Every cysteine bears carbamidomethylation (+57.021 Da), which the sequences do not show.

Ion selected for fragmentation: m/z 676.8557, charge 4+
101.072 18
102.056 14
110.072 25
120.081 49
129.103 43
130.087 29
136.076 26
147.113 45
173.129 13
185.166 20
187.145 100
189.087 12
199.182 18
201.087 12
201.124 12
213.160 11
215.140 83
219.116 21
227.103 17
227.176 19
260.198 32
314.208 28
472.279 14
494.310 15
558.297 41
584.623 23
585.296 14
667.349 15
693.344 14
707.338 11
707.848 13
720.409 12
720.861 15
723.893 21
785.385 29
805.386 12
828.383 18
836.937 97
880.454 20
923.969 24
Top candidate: TLVLTSDQSSPEIDEDRIPNPHLK
Estimated probability: 90%
Alternative assignments: -
Modifications: none
Chemical formula: C116H190N32O42
Monoisotopic mass: 2703.3715 Da
Precursor error: +8.2 ppm
Matched intensity: 67%
Cleavages seen: 10 of 23
Protein: Protein phosphatase 1 regulatory subunit 1A (PPP1R1A, Q13522)
Measured neutral mass: 2703.394 Da
Identified fragments: 101.072 is imm Q, 102.056 is imm E, 110.072 is imm H, 129.103 is y1-H2O, 130.087 is y1-NH3, 147.113 is y1, 185.166 is internal-LV-CO, 187.145 is a2, 189.087 is internal-TS, 213.160 is internal-LV, 215.140 is b2, 227.103 is internal-PE, 260.198 is y2, 314.208 is b3, 494.310 is y4, 558.297 is y14+++, 667.349 is y11++, 723.893 is y12++, 836.937 is y14++, 880.454 is y15++, 923.969 is y16++

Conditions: Sample source (organism): Homo sapiens. The sample: method: Q Exactive, LC-MS/MS. The technique used to fragment the peptides was HCD.